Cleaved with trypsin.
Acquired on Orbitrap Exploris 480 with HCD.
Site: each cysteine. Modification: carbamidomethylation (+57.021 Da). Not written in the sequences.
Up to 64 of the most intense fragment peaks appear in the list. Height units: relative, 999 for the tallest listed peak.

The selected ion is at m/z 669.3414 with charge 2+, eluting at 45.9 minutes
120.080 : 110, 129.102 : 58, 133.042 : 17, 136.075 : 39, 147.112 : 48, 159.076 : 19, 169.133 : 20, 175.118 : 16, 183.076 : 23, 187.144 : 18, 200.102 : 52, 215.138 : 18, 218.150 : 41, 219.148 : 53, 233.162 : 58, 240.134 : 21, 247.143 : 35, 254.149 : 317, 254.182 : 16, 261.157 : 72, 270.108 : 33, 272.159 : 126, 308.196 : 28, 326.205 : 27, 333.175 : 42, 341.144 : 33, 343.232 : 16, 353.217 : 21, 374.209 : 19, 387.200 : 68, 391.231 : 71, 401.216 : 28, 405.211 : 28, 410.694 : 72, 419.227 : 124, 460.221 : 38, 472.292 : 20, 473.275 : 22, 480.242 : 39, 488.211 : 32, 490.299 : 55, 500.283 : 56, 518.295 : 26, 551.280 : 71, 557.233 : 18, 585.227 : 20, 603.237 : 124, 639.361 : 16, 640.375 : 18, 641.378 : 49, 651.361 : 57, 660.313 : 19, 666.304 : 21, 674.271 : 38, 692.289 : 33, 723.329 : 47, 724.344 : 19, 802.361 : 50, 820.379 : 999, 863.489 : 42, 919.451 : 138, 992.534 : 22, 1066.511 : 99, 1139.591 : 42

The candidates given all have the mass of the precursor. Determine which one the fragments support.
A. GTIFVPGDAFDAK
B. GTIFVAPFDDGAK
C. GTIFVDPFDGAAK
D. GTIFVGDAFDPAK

A
Compare the matched b and y ions: 16 for A, 11 for B, 11 for C and 11 for D.

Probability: 99%
Interpreted peaks: 120.080 (imm. F), 129.102 (y1-H2O), 147.112 (y1), 159.076 (b2), 187.144 (TI-CO internal), 215.138 (TI internal), 218.150 (y2), 219.148 (FV-CO internal), 233.162 (IF-CO internal), 247.143 (FV internal), 254.149 (b3-H2O), 261.157 (IF internal), 270.108 (PGD internal), 272.159 (b3), 333.175 (y3), 341.144 (PGDA internal), 391.231 (a4), 401.216 (b4-H2O), 410.694 (y8^2), 419.227 (b4), 460.221 (y9^2), 480.242 (y4), 488.211 (PGDAF internal), 490.299 (a5), 500.283 (b5-H2O), 518.295 (b5), 551.280 (y5), 603.237 (PGDAFD internal), 666.304 (y6), 723.329 (y7), 802.361 (y8-H2O), 820.379 (y8), 919.451 (y9), 1066.511 (y10)